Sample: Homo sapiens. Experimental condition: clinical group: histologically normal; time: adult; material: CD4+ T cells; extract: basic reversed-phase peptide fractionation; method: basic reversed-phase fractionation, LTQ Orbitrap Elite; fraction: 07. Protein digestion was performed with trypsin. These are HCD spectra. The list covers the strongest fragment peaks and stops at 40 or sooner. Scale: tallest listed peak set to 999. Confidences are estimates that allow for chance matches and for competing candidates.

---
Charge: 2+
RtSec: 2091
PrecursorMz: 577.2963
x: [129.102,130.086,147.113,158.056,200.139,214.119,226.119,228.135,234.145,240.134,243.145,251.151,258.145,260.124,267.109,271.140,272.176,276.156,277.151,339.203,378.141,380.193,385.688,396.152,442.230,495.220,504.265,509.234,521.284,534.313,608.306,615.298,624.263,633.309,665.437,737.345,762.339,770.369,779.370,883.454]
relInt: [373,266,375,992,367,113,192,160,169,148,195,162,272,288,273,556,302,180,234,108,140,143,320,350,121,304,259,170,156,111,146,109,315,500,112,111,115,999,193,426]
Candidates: {"(carb)-NIIHEEVEK": "99%"}
Elemental formula: C49H80N14O18
Backbone bonds with an ion: 8 of 8
Source protein: Interferon-induced GTP-binding protein Mx2 (MX2, P20592)
Residues the ladder does not order: none
What each peak is: y1-H2O 129.102, y1-NH3 130.086, y1 147.113, b1 158.056, a2 243.145, int IH 251.151, y2-H2O 258.145, int HE 267.109, b2 271.140, y2 276.156, int HEE-H2O 378.141, int IHE 380.193, y6++ 385.688, int HEE 396.152, y7++ 442.230, int HEEV 495.220, y4 504.265, int IHEE 509.234, b4 521.284, y5-H2O 615.298, y5 633.309, b6-NH3 762.339, y6 770.369, b6 779.370, y7 883.454